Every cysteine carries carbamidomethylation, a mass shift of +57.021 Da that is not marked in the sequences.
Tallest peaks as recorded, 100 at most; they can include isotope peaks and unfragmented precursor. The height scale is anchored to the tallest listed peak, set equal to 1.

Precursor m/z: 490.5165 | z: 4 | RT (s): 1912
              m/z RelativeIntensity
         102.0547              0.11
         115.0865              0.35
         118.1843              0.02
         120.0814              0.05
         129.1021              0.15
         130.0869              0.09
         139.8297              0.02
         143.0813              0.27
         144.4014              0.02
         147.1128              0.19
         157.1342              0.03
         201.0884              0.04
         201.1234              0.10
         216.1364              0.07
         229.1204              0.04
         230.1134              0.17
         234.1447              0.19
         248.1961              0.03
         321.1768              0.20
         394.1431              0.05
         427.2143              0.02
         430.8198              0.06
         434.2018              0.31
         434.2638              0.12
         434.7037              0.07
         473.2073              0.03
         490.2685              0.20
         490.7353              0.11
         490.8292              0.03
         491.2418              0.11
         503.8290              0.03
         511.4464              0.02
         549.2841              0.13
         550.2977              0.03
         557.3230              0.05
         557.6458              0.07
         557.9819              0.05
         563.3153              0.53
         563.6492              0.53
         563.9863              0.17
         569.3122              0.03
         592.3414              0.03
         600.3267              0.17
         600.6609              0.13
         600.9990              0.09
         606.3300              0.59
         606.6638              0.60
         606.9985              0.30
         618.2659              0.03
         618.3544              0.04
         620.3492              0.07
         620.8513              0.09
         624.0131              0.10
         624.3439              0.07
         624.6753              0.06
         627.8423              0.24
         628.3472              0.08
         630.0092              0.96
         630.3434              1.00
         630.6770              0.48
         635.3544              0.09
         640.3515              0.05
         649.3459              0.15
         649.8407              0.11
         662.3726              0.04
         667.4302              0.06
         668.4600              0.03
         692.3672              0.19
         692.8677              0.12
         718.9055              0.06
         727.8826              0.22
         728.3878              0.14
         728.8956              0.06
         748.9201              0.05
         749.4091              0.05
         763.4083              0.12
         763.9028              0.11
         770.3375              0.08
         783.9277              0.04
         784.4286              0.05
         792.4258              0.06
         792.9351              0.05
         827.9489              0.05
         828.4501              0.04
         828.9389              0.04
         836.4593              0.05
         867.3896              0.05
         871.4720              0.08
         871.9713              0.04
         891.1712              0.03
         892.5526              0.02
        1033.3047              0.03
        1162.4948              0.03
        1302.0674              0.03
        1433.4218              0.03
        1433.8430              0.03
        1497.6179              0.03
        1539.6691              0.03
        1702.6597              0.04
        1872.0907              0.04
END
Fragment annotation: y1 +K at 147.11; y2 +S at 234.14; y3 +S at 321.18; y4 +I at 434.26; y5 +D at 549.28; y6 +I at 662.37; y7 +S at 749.41; y15+++ at 563.32; y16+++ +E at 606.33; y17+++ +A at 630.01; b2 +AA at 143.08; b12++ at 649.35; b14++ +ID at 763.41; y1-H2O at 129.10; y1-NH3 at 130.09; y2-H2O at 216.14; a2 at 115.09; internal-AE at 201.09; internal-LS at 201.12; internal-ID at 229.12; imm. E at 102.05; y15+++ M+1 at 563.65; y15+++ M+2 at 563.99; y16+++ M+1 at 606.66; y16+++ M+2 at 607.00; y17+++ M+1 at 630.34; y17+++ M+2 at 630.68
Peptide: AAEPVSRRTELSIDISSK, 99%
Modified residues: none; Chemical formula: C82H143N25O30; Calculated mass: 1958.0433 Da; Precursor mass error: -3.2 ppm; Matched intensity: 60%; Observed mass: 1958.037 Da

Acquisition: Source organism: Homo sapiens. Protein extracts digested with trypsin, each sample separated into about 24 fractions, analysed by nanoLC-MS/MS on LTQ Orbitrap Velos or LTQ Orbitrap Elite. Digestion protease: trypsin. MS2 fragmentation method: HCD.